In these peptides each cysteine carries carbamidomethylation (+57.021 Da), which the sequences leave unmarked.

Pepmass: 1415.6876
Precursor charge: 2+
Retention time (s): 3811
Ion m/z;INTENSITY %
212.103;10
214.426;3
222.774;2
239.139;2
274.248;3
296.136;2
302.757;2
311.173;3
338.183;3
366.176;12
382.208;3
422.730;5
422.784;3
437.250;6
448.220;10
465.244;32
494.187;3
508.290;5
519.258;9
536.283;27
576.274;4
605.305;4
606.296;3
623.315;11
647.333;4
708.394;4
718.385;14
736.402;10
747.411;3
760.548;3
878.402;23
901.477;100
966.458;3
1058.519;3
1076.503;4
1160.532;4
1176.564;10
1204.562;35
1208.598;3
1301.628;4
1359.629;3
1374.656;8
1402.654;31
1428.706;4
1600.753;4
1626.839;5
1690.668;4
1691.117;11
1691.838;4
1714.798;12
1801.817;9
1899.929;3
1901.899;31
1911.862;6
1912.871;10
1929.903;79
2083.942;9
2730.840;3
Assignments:
y7+: 747.411
y9+ +PG: 901.477
y14+: 1428.706
y16+ +PT: 1626.839
b4+: 494.187
b7+ +IDR: 878.402
b9+ +PT: 1076.503
b10+ +Q: 1204.562
b11+ +P: 1301.628
b12+ +T: 1402.654
b14+ +PT: 1600.753
b15+ +N: 1714.798
b16+ +S: 1801.817
b17+ +Q: 1929.903
b19+ +PG: 2083.942
b17-H2O+: 1911.862
b17-NH3+: 1912.871
a10+: 1176.564
a12+: 1374.656
a17+: 1901.899
int. PN: 212.103
int. PNV: 311.173
int. PGPN: 366.176
int. PNVA: 382.208
int. PGPNV: 465.244
int. PGPNVA: 536.283
Candidates, best first:
1. SYQDIDRPTQPTPTNSQPGPNVASIF: probable
Formula: C123H188N34O43
Precursor mass error: +1.3 ppm
Explained intensity: 75%
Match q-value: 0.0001
Protein: FI19011p1 (Dmel\CG32638, Q8IR72)

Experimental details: The sample was obtained from Drosophila melanogaster. Recorded for this sample: material: flight muscle. The sample was digested using trypsin. Instrument = Q Exactive HF; fragmentation = HCD.